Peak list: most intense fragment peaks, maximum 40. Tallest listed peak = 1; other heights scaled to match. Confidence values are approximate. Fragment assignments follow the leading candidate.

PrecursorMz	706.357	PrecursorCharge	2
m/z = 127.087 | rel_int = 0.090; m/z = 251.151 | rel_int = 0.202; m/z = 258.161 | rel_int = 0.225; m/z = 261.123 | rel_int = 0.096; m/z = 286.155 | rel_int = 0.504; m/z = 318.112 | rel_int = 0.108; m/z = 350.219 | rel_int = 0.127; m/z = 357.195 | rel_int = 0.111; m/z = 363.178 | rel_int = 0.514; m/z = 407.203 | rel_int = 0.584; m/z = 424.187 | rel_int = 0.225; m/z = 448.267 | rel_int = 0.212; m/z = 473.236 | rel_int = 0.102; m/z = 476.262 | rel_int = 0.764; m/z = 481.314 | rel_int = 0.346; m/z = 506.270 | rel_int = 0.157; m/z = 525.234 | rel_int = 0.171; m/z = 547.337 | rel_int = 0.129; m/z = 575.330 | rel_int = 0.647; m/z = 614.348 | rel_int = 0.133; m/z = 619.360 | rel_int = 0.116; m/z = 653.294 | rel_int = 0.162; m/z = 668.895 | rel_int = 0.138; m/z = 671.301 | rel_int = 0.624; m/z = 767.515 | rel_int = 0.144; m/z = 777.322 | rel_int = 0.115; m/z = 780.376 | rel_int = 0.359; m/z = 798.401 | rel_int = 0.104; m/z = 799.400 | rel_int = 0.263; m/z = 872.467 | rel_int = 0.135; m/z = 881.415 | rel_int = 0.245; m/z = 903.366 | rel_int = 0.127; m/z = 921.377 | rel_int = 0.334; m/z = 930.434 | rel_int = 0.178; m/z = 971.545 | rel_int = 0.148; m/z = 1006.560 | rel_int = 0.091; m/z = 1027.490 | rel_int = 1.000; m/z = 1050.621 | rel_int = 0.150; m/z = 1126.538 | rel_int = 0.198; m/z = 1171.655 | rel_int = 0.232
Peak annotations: 1027.49 y8; 671.30 y5; 286.16 b2; 780.38 int. PMKPYY; 799.40 y6; 424.19 int. PYY; 258.16 a2; 1126.54 y9; 930.43 y7; 525.23 int. PYYT; 653.29 y5-H2O; 357.20 int. PMK
Top hit: VWVPMKPYYTQ
Estimated confidence: 0.99
Intensity explained: 39% | Bond coverage: 5 of 10 | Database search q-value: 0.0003 | Protein match: ATP synthase F(0) complex subunit j, mitochondrial (Atp5mj, P56379) | Termini: one end was not made by the enzyme

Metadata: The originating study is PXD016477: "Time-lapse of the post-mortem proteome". Sample from Mus musculus. The sample: strain: CBB6F1; material: mandible (dentary); genotype: wild type; treatment: post-mortem at 21 °C; time: 24 h post-mortem. The digestion used trypsin. Source instrument: Q Exactive.